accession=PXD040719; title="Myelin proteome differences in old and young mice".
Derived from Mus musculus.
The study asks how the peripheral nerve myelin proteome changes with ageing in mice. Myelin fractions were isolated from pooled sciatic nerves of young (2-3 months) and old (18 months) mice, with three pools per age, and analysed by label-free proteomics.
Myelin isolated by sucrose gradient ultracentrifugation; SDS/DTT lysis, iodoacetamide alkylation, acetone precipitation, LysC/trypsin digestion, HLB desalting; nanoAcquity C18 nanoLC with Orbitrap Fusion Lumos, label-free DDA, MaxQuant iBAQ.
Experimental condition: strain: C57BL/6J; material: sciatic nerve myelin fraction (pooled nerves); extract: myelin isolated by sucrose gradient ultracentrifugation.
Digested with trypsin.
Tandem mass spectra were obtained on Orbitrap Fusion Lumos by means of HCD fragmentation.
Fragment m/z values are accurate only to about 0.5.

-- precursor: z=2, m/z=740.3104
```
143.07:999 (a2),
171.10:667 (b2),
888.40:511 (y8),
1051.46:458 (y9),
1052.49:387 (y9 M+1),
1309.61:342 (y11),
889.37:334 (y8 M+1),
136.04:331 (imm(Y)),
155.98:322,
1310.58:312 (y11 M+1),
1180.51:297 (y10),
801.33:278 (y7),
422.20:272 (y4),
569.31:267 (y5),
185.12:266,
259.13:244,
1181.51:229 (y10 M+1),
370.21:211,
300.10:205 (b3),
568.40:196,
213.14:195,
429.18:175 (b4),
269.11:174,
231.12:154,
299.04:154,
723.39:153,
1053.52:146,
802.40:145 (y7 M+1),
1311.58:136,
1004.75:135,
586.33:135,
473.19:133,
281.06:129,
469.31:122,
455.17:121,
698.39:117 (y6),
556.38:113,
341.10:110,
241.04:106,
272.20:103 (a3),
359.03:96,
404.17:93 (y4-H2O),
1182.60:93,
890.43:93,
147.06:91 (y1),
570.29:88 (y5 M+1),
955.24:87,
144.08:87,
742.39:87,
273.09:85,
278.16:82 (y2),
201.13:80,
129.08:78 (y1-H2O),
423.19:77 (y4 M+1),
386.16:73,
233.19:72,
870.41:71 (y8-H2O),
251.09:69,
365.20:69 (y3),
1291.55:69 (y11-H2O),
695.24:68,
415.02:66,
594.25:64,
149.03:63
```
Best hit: AVEEYSCEFGSMK [almost certain, 99%]
Molecular formula: C63H94N14O23S2; Theoretical neutral mass: 1478.6058 Da; Precursor mass error: +0.3 ppm; Cleavages seen: 11 of 12; Species: Mus musculus; Order not fixed by the main ion series: A1-V2